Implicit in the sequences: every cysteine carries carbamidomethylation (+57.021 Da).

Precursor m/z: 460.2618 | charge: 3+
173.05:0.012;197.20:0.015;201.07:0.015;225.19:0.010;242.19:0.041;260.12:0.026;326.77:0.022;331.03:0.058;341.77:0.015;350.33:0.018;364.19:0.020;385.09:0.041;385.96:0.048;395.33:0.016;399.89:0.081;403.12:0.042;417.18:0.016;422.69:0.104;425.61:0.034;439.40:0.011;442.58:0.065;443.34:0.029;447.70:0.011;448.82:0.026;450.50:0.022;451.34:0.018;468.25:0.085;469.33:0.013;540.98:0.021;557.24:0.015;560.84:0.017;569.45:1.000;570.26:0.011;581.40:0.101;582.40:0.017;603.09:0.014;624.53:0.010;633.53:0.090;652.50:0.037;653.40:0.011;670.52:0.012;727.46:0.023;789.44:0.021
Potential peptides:
#1 LKGYQHAIGHVR (0.99)
Modified residues: none; Precursor error: +0.4 ppm; Share of listed intensity explained: 72%; Protein match: Amidophosphoribosyltransferase (purF, P65831); Organism: Staphylococcus aureus; Neutral mass: 1377.764 Da; Order not fixed by the main ion series: Y4-Q5, G9-R12
Peak assignments:
ion	m/z
b2	242.19
y6^2	326.77
b7^2	399.89
y11^3	422.69
y4	468.25
y4 M+1	469.33
y9^2	540.98
y10^2	569.45
y5	581.40
y5 M+1	582.40
y11^2	633.53
y6	652.50
y6 M+1	653.40
b6	727.46
y7	789.44

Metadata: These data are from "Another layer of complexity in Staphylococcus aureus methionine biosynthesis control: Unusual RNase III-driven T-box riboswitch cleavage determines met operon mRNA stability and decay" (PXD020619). The sample was taken from Staphylococcus aureus subsp. aureus str. Newman. The sample: strain: Newman; material: cells; medium: chemically defined medium without methionine; treatment: methionine addition after methionine deprivation; dose: 10 mM methionine; time: 240 min after methionine addition; method: Orbitrap Elite, label-free. The protein sample was treated with trypsin for digestion. Dissociation method: CID. Fragment m/z values are accurate only to about 0.5.